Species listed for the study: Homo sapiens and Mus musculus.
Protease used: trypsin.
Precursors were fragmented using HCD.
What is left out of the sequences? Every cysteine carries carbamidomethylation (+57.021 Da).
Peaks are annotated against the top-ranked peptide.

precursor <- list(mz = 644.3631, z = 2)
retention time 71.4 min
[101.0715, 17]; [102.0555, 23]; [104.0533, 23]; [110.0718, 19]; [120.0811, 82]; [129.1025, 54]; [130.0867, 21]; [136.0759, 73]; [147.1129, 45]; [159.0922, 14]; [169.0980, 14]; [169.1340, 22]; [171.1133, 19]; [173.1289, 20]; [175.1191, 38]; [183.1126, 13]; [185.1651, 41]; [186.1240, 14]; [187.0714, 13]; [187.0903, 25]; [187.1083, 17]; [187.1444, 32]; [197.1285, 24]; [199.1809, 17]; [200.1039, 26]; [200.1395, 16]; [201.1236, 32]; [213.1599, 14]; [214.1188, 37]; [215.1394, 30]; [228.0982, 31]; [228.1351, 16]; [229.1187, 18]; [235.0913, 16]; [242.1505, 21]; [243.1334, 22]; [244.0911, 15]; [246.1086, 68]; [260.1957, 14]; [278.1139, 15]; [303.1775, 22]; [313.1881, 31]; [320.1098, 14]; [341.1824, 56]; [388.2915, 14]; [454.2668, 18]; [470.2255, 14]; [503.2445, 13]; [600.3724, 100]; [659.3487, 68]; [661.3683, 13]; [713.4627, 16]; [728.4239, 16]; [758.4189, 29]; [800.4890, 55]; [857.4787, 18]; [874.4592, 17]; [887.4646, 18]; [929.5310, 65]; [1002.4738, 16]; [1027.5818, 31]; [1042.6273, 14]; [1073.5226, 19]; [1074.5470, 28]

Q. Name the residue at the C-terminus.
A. Lysine (K)

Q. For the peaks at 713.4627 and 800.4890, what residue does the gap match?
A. The spacing comes out at 87.0263. That corresponds to serine (S), residue mass 87.0320.

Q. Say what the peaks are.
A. 147.1129 = y1+ +K | 260.1957 = y2+ +L | 388.2915 = y3+ +K | 600.3724 = y5+ +PD | 713.4627 = y6+ +I | 800.4890 = y7+ +S | 929.5310 = y8+ +E | 246.1086 = b3+ +SGT | 129.1025 = y1-H2O+ | 130.0867 = y1-NH3+ | 228.0982 = b3-H2O+ | 341.1824 = b4-H2O+ | 470.2255 = b5-H2O+ | 454.2668 = IPDK internal | 102.0555 = imm(E)

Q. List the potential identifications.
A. SGTLESIPDKLK - near certain, 99%